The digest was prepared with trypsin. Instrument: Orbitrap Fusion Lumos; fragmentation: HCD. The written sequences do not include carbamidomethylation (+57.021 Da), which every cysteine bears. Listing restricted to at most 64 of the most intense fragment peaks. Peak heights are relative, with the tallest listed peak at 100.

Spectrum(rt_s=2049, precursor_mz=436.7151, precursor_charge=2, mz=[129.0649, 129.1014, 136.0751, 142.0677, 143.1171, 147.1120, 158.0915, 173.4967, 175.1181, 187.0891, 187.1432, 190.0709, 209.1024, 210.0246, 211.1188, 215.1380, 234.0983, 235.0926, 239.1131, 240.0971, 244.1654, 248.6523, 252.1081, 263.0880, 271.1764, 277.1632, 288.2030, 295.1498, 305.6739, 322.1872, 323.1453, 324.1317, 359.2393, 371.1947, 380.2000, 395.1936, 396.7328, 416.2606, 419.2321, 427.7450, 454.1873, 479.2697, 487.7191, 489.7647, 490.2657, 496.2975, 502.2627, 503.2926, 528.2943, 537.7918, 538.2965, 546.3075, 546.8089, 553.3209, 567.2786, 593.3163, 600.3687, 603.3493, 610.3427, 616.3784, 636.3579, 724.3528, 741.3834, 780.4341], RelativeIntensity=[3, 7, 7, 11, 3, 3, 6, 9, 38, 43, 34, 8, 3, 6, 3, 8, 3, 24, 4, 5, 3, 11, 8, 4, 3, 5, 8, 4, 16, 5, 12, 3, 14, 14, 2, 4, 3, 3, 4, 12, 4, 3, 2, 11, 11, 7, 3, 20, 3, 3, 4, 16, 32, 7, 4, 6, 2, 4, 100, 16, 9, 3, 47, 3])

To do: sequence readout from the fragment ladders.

The 2+ precursor ion, m/z 436.7151, has neutral mass 871.416 Da.

y series, C-terminal end first, starting from the mass of water plus a proton (19.018):
y1 175.1181: +156.1003 = R
y2 288.2030: +113.0849 = L/I
y3 359.2393: +71.0363 = A
y4 496.2975: +137.0582 = H
y5 553.3209: +57.0234 = G
y6 610.3427: +57.0218 = G
y7 741.3834: +131.0407 = M
How far from the last y ion to MH+? 131.04 = M

For the matched peptide, MMGGHAIR, the calculated mass is 871.416 Da. The mass differences alone cannot distinguish L from I.

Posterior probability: 0.99
Peak assignments: y6 (610.3427) | y7 (741.3834) | y1 (175.1181) | a2 (235.0926) | y6^2 (305.6739) | y7^2 (371.1947) | y3 (359.2393) | int(GGHA) (323.1453) | y4^2 (248.6523) | y2 (288.2030) | int(GGH) (252.1081) | y4 (496.2975) | y5 (553.3209) | y6-NH3 (593.3163) | y1-NH3 (158.0915) | int(HAI) (322.1872) | y5^2 (277.1632) | b2 (263.0880) | int(HA) (209.1024) | y7-NH3 (724.3528) | y2-NH3 (271.1764) | y4-NH3 (479.2697)